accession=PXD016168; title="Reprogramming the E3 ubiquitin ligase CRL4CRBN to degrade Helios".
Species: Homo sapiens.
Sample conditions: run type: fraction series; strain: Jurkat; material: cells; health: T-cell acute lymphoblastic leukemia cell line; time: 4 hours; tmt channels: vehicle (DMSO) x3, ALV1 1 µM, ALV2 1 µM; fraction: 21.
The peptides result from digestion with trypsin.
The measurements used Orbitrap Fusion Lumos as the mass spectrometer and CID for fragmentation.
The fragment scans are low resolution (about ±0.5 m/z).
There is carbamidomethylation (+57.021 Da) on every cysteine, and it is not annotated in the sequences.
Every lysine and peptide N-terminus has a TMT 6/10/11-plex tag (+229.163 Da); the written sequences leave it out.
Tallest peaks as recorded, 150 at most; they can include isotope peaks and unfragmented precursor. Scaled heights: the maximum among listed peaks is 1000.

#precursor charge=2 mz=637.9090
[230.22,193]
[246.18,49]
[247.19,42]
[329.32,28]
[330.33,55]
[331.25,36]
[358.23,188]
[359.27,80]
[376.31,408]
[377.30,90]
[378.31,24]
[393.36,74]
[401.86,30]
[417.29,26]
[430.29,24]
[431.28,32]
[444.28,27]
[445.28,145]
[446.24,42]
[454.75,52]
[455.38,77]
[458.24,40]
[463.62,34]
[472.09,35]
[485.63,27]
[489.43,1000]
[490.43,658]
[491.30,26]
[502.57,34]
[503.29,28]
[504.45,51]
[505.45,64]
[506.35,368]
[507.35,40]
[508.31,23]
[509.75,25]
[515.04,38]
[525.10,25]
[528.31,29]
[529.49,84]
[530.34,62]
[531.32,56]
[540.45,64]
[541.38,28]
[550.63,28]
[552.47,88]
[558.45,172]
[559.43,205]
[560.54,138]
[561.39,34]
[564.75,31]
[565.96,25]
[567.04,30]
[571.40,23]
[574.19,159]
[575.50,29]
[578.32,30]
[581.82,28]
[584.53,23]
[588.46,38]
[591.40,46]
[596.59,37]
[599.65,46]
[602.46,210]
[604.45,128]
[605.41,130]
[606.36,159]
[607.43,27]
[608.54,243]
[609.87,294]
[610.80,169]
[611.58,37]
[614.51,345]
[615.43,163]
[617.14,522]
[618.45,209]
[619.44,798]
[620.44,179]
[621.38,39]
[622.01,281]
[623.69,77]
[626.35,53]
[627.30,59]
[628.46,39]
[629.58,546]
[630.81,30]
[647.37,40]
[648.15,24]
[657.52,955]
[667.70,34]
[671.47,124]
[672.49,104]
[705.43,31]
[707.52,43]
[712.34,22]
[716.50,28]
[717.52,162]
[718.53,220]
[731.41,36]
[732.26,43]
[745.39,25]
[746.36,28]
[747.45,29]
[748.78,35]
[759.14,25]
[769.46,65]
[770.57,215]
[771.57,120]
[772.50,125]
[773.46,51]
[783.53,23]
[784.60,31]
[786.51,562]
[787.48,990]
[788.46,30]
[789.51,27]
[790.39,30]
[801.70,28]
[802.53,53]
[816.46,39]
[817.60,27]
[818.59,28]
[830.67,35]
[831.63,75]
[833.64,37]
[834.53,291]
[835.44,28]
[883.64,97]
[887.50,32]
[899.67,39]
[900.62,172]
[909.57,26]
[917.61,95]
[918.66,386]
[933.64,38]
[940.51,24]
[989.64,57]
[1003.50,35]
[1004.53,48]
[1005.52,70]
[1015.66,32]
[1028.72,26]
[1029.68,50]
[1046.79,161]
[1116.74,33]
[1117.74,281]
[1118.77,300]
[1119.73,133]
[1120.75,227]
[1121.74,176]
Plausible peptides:
1) QSIVELK (prob. 35%)
Measured neutral mass: 1273.803 Da
Labelled peaks: 376.31 y1, 489.43 y2, 618.45 y3, 717.52 y4, 830.67 y5, 917.61 y6, 358.23 b1, 445.28 b2, 558.45 b3, 657.52 b4, 786.51 b5, 900.62 y6-NH3, 540.45 b3-H2O, 769.46 b5-NH3, 330.33 a1, 417.29 a2, 377.30 y1 isotope, 446.24 b2 isotope